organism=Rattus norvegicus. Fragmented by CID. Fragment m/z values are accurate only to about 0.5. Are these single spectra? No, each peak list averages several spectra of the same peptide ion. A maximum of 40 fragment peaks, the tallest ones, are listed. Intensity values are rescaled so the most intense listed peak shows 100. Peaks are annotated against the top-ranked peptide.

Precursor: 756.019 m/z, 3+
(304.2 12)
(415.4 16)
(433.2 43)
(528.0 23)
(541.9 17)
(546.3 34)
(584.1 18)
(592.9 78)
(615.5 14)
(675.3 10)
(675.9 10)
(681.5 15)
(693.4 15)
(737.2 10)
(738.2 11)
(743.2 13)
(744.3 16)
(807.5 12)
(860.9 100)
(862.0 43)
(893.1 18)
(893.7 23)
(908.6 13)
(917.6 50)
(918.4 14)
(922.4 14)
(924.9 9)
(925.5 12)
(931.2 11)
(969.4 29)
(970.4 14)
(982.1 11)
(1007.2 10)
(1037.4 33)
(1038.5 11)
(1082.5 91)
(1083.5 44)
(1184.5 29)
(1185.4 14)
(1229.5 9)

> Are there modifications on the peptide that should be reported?
Yes, it carries cyclisation to pyroglutamate on Q1.

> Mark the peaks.
m/z 304.2: y2
m/z 433.2: y3
m/z 546.3: y4
m/z 693.4: y5
m/z 807.5: y6
m/z 922.4: y7
m/z 1037.4: y8
m/z 1184.5: y9
m/z 592.9: y9²⁺
m/z 681.5: y17³⁺
m/z 969.4: b9
m/z 1082.5: b10
m/z 541.9: b10²⁺
m/z 1229.5: b11
m/z 615.5: b11²⁺
m/z 860.9: b15²⁺
m/z 917.6: b16²⁺
m/z 982.1: b17²⁺
m/z 675.3: y5-H2O
m/z 908.6: b16-H2O²⁺
m/z 970.4: b9 M+1
m/z 1038.5: y8 M+1
m/z 1083.5: b10 M+1
m/z 1185.4: y9 M+1

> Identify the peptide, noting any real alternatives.
#1 Q(-17.03)LPFRGDDGIFDDNFIEER 99%